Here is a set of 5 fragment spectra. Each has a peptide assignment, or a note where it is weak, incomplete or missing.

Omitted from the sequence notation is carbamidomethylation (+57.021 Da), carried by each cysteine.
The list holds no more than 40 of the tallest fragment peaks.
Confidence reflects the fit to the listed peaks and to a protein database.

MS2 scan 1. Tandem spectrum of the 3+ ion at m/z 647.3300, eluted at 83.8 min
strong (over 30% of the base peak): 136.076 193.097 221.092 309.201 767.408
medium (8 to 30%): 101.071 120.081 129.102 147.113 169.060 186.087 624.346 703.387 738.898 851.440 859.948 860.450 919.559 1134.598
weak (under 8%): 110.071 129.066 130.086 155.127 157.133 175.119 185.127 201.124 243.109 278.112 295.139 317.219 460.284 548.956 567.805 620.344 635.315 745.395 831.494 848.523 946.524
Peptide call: GYGQGAGTLSTDKGESLGIK with an M+1 precursor, high
Protein match: Cysteine and glycine-rich protein 1 (CSRP1, P21291)
Residues the ladder does not order: G1-Y2, A6-T8, S10-T11, K13-L17, G18-I19
Peak assignments:
101.071,immonium Q
129.066,internal-GA
129.102,y1-H2O
130.086,y1-NH3
136.076,immonium Y
147.113,y1
186.087,internal-GQ
193.097,a2
201.124,internal-LS
221.092,b2
243.109,internal-GQG
278.112,b3
317.219,y3
567.805,y11++
624.346,y12++
738.898,y15++
767.408,y16++
831.494,y8
851.440,y18-NH3++
859.948,y18++
860.450,y18++ isotope
946.524,y9
1134.598,y11

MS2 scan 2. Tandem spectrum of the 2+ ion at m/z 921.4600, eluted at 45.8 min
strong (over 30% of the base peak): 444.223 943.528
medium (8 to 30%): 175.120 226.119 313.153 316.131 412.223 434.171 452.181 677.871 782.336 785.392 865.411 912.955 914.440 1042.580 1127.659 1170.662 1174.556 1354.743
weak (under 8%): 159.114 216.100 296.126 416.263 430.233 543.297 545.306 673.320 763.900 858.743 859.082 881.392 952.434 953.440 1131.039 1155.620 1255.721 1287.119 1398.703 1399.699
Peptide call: QPSSSPSGAVPTSLELQR with an M+1 precursor, low; alternatively Q(+0.98)PSSSPSGAVPTSLELQR, very low
Protein match: Tectonic-3 (TCTN3, Q6NUS6)
Peak assignments under the best match:
175.120,y1
216.100,internal-SGA
226.119,b2
296.126,b3-NH3
313.153,b3
412.223,internal-PSGAV
416.263,y3
545.306,y4
677.871,y13++
782.336,b9-NH3
881.392,b10-NH3
943.528,y8
1042.580,y9
1170.662,y11
1354.743,y13

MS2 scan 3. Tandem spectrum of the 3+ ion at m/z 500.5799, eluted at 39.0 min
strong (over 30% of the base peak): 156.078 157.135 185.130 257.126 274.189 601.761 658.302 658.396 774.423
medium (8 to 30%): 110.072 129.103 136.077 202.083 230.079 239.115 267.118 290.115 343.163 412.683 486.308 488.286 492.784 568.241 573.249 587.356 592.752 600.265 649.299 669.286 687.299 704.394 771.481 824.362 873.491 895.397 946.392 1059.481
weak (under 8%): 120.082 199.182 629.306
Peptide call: ALLGSYAHSVEDTH, very high
Protein match: F-BAR domain only protein 1 (FCHO1, O14526)
Residues the ladder does not order: A1-L2, S5-Y6, V10-D12
Peak assignments:
110.072,immonium H
136.077,immonium Y
156.078,y1
157.135,a2
185.130,b2
239.115,y2-H2O
257.126,y2
412.683,y7++
573.249,y10++
592.752,y11-H2O++
600.265,y5
601.761,y11++
649.299,y12-H2O++
658.302,y12++
669.286,y6-H2O
687.299,y6
824.362,y7
895.397,y8

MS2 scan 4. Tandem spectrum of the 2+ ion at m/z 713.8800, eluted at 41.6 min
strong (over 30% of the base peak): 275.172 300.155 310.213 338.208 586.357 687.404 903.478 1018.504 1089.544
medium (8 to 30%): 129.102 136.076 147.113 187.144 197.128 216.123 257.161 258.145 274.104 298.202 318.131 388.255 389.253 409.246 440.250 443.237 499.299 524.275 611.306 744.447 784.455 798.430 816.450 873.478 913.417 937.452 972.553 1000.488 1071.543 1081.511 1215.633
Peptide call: (-17.03)-QLIADSETPTIQK, very high
Protein match: Tumor necrosis factor ligand superfamily member 13B (TNFSF13B, Q9Y275)
Residues the ladder does not order: Q1-I3, P9-T10
Peak assignments:
129.102,y1-H2O
147.113,y1
197.128,a2
257.161,y2-H2O
258.145,y2-NH3
274.104,internal-ADS
275.172,y2
300.155,internal-IAD
310.213,a3
318.131,internal-SET
338.208,b3
388.255,y3
409.246,b4
440.250,internal-PTIQ
443.237,y8-H2O++
524.275,b5
586.357,y5
611.306,b6
687.404,y6
798.430,y7-H2O
816.450,y7
903.478,y8
1000.488,y9-H2O
1018.504,y9
1089.544,y10

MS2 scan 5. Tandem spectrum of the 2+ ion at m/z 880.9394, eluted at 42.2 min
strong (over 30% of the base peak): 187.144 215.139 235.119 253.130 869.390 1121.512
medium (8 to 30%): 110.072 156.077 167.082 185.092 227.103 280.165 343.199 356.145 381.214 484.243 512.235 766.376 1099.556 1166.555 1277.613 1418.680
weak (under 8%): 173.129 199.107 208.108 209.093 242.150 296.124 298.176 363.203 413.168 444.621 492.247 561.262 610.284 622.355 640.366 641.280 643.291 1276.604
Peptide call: TLQPSLPEEGVELDPH, high
Protein match: Dedicator of cytokinesis protein 8 (DOCK8, Q8NF50)
Residues the ladder does not order: T1-L2, P4-L6, P7-E9, G10-V11, E12-D14
Peak assignments:
110.072,immonium H
156.077,y1
167.082,internal-PS-H2O
185.092,internal-PS
187.144,a2
199.107,internal-PE-CO
209.093,internal-PE-H2O
215.139,b2
227.103,internal-PE
235.119,y2-H2O
242.150,internal-LQ
253.130,y2
280.165,internal-PSL-H2O
298.176,internal-PSL
343.199,b3
356.145,internal-PEE
413.168,internal-PEEG
512.235,internal-PEEGV
561.262,y10++
610.284,y5
622.355,b6-H2O
640.366,b6
641.280,internal-PEEGVE
766.376,y7
1121.512,y10
1418.680,y13

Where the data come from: Source organism: Homo sapiens. Fragmented using HCD.